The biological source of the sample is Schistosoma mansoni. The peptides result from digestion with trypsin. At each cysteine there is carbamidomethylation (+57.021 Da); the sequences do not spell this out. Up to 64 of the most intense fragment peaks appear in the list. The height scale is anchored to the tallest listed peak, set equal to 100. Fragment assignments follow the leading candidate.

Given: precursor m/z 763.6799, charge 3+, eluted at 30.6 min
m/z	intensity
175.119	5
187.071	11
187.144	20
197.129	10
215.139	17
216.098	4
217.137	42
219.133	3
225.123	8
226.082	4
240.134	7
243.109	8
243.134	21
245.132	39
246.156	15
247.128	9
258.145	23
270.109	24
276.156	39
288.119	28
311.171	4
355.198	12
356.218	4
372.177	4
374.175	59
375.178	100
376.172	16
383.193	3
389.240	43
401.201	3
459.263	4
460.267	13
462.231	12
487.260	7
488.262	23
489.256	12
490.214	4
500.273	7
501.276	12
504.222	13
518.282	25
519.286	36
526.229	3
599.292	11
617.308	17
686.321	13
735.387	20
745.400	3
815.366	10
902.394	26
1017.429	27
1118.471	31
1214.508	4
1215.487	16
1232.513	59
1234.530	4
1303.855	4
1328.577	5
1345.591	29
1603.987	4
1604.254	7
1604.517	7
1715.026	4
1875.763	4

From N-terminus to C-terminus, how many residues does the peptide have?
Residues: 21.

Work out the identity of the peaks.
{"y1": 175.119, "b2": 187.071, "y2": 246.156, "b3-H2O": 270.109, "b3": 288.119, "b4-H2O": 383.193, "b4": 401.201, "y4": 462.231, "y5": 599.292, "y6": 686.321, "y7": 815.366, "y8": 902.394, "y9": 1017.429, "y10": 1118.471, "y11-H2O": 1214.508, "y11-NH3": 1215.487, "y11": 1232.513, "y12-NH3": 1328.577, "y12": 1345.591}

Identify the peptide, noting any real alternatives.
ADTIEATNQLNTDSESHSEAR
ID confidence: 0.99

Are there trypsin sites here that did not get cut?
Missed cleavages: none.

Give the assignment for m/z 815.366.
The ion y7 gives the peak at m/z 815.366; it corresponds to the last 7 residues (ESHSEAR), charge 1+.

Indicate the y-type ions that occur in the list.
y1, y2, y4, y5, y6, y7, y8, y9, y10, y11 and y12.

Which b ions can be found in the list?
b2, b3 and b4.